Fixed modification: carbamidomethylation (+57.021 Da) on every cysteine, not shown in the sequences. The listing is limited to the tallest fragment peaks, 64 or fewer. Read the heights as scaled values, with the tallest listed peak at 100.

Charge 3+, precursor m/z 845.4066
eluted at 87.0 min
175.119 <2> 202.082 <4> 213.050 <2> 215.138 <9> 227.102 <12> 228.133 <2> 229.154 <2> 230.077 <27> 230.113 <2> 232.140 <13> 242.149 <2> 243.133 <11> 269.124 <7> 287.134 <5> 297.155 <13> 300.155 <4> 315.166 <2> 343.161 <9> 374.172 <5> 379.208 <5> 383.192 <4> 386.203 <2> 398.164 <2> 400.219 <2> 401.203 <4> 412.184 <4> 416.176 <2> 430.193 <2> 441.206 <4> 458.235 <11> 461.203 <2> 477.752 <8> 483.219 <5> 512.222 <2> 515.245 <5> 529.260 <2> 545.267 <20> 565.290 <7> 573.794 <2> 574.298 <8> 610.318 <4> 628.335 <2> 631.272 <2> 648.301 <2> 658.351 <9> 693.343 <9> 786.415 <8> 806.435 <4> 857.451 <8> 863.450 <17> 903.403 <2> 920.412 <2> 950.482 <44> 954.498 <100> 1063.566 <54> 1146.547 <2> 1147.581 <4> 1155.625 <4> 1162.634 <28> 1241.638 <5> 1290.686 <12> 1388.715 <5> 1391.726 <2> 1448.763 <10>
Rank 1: DNLSAFASNPEFSSIPAQISPEGR - secure
Modified residues: none
Chemical formula: C110H168N30O39
Precursor error: -4.1 ppm
Precursor neutral mass: 2533.198 Da
Stretches of unproven order: D1-N2, A5-F6, A7-N9, P10-E11, S13-I15, P21-E22
Peak assignments: y_1 175.119, a_2 202.082, b_2-17 213.050, internal PE 227.102, internal NL 228.133, b_2 230.077, y_2 232.140, internal QI 242.149, internal PAQ 297.155, a_3 315.166, b_3 343.161, internal PEF 374.172, internal NLSA 386.203, internal AQIS 400.219, b_4-18 412.184, b_4 430.193, y_4-17 441.206, y_4 458.235, internal PEFS 461.203, y_9(2+) 477.752, b_5-18 483.219, y_5 545.267, b_6-17 631.272, b_6 648.301, y_6 658.351, y_7 786.415, y_8 857.451, b_9 920.412, y_9 954.498, y_12 1241.638, y_13 1388.715

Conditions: Sampled organism(s): Homo sapiens. Fragmentation by HCD.